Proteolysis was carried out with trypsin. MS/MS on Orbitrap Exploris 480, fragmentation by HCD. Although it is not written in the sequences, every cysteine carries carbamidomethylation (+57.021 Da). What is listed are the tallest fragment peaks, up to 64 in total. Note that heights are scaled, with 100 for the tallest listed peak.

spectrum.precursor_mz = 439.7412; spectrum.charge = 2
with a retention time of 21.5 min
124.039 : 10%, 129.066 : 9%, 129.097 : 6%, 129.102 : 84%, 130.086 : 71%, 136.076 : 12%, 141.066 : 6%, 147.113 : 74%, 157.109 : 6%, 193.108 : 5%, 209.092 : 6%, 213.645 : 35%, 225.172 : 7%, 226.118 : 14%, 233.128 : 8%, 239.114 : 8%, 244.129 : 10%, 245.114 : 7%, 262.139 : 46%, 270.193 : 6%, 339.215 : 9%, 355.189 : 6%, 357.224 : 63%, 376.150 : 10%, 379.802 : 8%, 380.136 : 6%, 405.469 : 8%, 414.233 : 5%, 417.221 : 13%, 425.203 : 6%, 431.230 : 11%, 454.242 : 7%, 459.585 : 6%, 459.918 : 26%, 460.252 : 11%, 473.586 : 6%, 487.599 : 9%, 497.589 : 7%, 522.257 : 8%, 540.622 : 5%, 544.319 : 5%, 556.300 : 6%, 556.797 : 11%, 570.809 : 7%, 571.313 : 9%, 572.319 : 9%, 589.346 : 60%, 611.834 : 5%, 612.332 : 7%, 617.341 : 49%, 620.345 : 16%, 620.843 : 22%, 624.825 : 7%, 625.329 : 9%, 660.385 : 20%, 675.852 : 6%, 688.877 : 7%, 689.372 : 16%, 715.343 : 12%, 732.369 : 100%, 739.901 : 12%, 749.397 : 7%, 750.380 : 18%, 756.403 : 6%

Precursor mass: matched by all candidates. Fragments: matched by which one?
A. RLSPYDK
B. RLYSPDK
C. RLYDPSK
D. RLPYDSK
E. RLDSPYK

A, that is, RLSPYDK. Matching the b and y ions to the spectrum gives 8 for A, 5 for B, 3 for C, 3 for D and 3 for E.

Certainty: near certain, 99%
Peak identities: 732.369 = b6; 129.102 = y1-H2O; 147.113 = y1; 130.086 = y1-NH3; 357.224 = b3; 589.346 = a5; 617.341 = b5; 262.139 = y2; 715.343 = b6-NH3; 136.076 = Imm-Y; 431.230 = precursor-NH3^2; 376.150 = internal PYD; 244.129 = y2-H2O; 339.215 = b3-H2O; 522.257 = y4; 245.114 = y2-NH3; 425.203 = y3; 270.193 = b2